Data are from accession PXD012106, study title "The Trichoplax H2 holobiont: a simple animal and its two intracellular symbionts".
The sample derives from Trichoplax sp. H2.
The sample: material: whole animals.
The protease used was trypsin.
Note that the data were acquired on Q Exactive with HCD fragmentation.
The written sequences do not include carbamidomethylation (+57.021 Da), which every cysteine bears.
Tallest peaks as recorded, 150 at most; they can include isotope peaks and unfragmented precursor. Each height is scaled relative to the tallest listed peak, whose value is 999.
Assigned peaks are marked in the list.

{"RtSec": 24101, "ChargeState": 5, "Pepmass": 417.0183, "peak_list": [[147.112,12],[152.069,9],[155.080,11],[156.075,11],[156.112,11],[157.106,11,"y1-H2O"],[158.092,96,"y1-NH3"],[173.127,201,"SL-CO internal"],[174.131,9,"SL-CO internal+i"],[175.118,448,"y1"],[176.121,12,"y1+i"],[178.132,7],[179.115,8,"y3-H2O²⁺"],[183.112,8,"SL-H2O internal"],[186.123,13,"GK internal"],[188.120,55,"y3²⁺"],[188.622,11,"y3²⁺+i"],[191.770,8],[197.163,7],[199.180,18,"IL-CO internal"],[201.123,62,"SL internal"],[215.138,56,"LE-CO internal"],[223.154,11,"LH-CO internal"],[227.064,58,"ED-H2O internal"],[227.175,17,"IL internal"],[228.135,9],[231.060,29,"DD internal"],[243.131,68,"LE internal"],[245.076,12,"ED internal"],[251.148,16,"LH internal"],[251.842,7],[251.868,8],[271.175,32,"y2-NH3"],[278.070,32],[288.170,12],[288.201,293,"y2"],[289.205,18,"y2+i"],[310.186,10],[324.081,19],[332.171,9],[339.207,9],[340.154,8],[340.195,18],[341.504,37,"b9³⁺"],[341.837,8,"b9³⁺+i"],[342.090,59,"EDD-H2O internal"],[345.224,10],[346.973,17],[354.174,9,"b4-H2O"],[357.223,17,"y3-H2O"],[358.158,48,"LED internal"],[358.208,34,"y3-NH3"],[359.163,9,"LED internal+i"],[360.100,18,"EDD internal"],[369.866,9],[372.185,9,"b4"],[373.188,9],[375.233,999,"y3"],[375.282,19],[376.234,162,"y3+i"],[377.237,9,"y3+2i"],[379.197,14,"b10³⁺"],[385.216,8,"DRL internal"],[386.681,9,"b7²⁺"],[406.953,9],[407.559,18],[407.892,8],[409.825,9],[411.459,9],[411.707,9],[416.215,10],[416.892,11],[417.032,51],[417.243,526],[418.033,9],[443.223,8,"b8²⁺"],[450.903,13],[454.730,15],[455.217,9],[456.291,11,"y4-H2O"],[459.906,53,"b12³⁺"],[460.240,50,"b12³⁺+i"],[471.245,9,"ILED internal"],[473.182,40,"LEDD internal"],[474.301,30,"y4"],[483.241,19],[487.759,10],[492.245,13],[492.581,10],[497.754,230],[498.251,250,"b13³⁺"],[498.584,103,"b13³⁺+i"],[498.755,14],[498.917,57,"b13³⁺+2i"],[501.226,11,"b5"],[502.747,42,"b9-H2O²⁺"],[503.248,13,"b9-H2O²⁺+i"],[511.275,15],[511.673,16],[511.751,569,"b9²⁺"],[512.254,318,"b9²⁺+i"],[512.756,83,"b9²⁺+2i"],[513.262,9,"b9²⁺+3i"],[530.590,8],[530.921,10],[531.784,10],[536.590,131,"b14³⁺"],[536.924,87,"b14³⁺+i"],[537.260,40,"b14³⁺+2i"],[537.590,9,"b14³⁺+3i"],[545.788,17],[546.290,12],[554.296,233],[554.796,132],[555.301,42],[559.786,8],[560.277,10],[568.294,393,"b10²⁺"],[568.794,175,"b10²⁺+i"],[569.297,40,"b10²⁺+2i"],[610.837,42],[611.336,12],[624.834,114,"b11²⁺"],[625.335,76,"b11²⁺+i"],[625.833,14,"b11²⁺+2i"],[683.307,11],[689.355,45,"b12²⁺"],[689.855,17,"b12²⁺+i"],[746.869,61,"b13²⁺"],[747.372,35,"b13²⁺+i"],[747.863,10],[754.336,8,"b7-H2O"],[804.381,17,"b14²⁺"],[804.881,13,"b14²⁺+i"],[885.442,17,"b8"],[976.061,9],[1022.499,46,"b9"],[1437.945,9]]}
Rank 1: GGKEEDRLHILEDDVSLR (confident)
Modified residues: none
Formula: C87H145N27O32
Calculated mass: 2080.0549 Da
Precursor error: +0.1 ppm
Bonds covered: 13 of 17
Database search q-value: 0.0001
Protein: Expressed protein (TRIADDRAFT_64122, B3S3A2)
Protein positions: 38-55
Measured neutral mass: 2080.055 Da